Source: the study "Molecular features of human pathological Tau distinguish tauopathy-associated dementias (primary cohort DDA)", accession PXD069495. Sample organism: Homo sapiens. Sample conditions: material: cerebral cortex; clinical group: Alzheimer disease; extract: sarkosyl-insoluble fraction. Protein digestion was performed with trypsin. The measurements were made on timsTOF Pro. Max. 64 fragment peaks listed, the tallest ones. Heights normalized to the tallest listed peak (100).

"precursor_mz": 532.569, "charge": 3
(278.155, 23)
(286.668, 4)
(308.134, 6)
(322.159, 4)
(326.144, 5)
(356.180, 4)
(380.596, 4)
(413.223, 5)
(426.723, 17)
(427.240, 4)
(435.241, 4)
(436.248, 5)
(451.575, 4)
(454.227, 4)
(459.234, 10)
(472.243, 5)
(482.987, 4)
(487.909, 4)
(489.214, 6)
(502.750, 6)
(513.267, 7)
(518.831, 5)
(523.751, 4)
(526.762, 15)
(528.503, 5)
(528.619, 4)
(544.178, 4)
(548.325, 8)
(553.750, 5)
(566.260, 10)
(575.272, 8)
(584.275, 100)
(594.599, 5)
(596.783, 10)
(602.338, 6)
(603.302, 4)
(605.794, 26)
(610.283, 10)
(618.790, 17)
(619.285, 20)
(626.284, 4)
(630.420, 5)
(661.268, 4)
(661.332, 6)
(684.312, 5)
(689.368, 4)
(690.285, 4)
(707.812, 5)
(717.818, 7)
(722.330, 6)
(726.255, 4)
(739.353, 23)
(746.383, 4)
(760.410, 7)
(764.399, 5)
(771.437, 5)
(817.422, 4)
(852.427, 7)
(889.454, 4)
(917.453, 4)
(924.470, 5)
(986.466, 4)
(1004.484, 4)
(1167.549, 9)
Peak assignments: y(2) 278.155, internal STH-H2O 308.134, internal STH 326.144, b(7)++ 426.723, b(4) 489.214, b(9)++ 526.762, y(4) 544.178, b(10)-H2O++ 575.272, b(10)++ 584.275, y(12)-H2O++ 707.812, y(6)-H2O 726.255, b(6) 739.353, b(7) 852.427, b(10) 1167.549
Peptide call: YSTHLHLAEDC[Trioxidation]MK
Chance of being right: 0.30
Alternative assignments: none in contention
Neutral mass: 1594.685 Da